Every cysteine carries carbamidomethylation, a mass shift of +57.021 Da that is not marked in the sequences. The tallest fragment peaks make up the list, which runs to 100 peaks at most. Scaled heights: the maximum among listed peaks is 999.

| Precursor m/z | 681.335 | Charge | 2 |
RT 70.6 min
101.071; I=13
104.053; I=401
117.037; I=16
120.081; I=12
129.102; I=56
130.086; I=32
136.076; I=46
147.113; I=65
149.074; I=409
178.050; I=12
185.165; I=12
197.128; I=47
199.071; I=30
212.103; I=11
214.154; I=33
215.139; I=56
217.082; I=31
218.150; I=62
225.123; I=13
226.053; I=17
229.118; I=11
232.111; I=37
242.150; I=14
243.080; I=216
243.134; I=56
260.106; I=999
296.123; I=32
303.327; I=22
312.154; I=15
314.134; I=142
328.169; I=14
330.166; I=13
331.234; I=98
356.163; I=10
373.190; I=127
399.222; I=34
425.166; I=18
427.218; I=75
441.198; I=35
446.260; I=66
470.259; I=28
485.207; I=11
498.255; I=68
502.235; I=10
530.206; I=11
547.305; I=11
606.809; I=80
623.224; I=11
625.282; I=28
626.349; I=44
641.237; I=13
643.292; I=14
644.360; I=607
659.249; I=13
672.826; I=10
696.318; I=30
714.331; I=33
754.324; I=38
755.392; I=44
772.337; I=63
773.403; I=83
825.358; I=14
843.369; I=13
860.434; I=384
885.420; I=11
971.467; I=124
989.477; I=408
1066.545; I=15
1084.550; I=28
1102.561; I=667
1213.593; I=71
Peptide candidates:
- MQIESEPTDLAK (0.99)
Mods: none
Molecular formula: C57H96N14O22S
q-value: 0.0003
Precursor neutral mass: 1360.655 Da
Order taken from the database: M1-Q2
Explained peaks: Q immonium (101.071) | M immonium (104.053) | y1-H2O+ (129.102) | y1-NH3+ (130.086) | y1+ (147.113) | int. ES-H2O (199.071) | int. QI-CO (214.154) | int. IE-CO (215.139) | int. ES (217.082) | y2+ (218.150) | int. IE-H2O (225.123) | int. DL (229.118) | a2+ (232.111) | int. QI (242.150) | b2-NH3+ (243.080) | int. IE (243.134) | b2+ (260.106) | int. SEP-H2O (296.123) | int. IES-H2O (312.154) | int. SEP (314.134) | int. IES (330.166) | y3+ (331.234) | b3-NH3+ (356.163) | b3+ (373.190) | int. PTDL (427.218) | y4+ (446.260) | b4-NH3+ (485.207) | int. PTDLA (498.255) | b4+ (502.235) | y5+ (547.305) | y11-H2O++ (606.809) | y6-H2O+ (626.349) | y6+ (644.360) | precursor-NH3++ (672.826) | y7-H2O+ (755.392) | y7+ (773.403) | y8+ (860.434) | y9-H2O+ (971.467) | y9+ (989.477) | y10-H2O+ (1084.550) | y10+ (1102.561) | y11-NH3+ (1213.593)

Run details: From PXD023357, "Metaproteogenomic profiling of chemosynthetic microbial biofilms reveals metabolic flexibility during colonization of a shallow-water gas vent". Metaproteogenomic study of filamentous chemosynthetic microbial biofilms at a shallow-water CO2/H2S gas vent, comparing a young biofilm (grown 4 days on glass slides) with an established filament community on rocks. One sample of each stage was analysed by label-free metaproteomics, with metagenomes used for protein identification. Digestion protease: trypsin.